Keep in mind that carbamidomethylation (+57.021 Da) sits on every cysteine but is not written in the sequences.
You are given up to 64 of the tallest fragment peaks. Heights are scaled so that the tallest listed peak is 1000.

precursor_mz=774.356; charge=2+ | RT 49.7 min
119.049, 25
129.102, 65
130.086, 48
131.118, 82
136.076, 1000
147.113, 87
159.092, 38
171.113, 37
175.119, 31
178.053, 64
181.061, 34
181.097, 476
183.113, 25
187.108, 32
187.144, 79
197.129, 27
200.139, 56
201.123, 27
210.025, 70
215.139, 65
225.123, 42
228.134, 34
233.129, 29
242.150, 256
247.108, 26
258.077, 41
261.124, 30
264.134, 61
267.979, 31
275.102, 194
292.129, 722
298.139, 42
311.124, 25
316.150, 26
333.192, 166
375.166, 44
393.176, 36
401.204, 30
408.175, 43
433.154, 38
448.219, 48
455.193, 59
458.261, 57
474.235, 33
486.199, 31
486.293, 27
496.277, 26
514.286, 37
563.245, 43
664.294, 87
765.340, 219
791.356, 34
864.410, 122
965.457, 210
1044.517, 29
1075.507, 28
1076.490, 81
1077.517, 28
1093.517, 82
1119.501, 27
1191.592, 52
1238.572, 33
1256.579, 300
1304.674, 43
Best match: YQYQTVTTDDWK (99%)
Modifications: none
Molecular formula: C70H98N16O24
Monoisotopic mass: 1546.6940 Da
Matched intensity: 64%
Cleavages seen: 10 of 11
Protein match: Peptidase M1 leukotriene A4 hydrolase/aminopeptidase C-terminal domain-containing protein (PLOB_00014538, A0ABN8R7U0)
Position in protein: 460-471
Measured neutral mass: 1546.697 Da
Stretches of unproven order: Y1-Q2
Peak identities: y1 (147.113), y2 (333.192), y3 (448.219), y4 (563.245), y5 (664.294), y6 (765.340), y7 (864.410), y8 (965.457), y9 (1093.517), y10 (1256.579), b2 (292.129), b3 (455.193), y1-H2O (129.102), y1-NH3 (130.086), y9-H2O (1075.507), y9-NH3 (1076.490), y10-H2O (1238.572), b2-NH3 (275.102), a2 (264.134), int TV-H2O (183.113), int TV (201.123), int YQT-H2O (375.166), int YQT (393.176), int TTDD (433.154), immonium Y (136.076), immonium W (159.092)

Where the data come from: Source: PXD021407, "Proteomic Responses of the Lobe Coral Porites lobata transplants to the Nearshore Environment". Sample source (organism): Porites lobata. Sample details: material: coral fragment; extract: host S9 post-mitochondrial protein fraction, tryptic digest. Proteolysis: trypsin. Acquisition details: instrument Q Exactive, fragmentation HCD.